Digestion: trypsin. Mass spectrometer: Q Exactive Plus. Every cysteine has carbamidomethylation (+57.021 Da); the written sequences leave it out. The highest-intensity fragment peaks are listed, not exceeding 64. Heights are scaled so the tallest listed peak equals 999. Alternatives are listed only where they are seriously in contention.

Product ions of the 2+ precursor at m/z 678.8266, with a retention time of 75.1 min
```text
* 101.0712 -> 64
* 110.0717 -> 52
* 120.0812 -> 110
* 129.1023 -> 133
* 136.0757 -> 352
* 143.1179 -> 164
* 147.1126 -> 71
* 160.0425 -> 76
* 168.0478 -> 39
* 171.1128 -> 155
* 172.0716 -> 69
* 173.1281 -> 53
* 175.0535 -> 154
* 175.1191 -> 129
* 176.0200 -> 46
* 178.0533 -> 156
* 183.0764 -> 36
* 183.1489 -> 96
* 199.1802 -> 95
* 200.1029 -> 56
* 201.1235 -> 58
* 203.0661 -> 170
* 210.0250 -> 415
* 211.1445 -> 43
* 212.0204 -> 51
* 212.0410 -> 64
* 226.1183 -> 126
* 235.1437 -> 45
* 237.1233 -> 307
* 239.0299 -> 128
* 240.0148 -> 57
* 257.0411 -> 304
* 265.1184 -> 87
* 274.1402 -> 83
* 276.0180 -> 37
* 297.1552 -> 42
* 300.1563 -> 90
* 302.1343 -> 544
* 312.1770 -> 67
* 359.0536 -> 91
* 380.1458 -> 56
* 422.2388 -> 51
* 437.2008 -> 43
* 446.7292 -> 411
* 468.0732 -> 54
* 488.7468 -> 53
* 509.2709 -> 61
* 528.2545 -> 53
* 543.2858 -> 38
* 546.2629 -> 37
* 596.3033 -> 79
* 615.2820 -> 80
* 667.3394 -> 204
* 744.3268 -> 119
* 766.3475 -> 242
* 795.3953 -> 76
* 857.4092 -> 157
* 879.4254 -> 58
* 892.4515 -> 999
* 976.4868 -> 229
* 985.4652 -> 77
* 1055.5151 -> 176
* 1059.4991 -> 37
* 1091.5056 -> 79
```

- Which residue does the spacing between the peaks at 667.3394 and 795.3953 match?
  The residue matching the gap of 128.0559 is glutamine (Q), residue mass 128.0586.

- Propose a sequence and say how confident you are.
  SDVYPQASSFGAK
Match confidence: 0.99

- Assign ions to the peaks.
  101.0712 imm. Q | 120.0812 imm. F | 129.1023 y1-H2O | 136.0757 imm. Y | 147.1126 y1 | 200.1029 int(QA) | 201.1235 y2-NH3 | 203.0661 b2 | 226.1183 int(PQ) | 274.1402 a3 | 297.1552 int(PQA) | 302.1343 b3 | 422.2388 y4 | 446.7292 y9 2+ | 509.2709 y5 | 596.3033 y6 | 667.3394 y7 | 795.3953 y8 | 892.4515 y9 | 1055.5151 y10
Likely interfering peptide: TYDPIGYNEGAR, 2+, precursor 678.31. Ions: 175.1191 y1 | 265.1184 b2 | 380.1458 b3 | 546.2629 y5 | 766.3475 y7 | 879.4254 y8 | 976.4868 y9 | 1091.5056 y10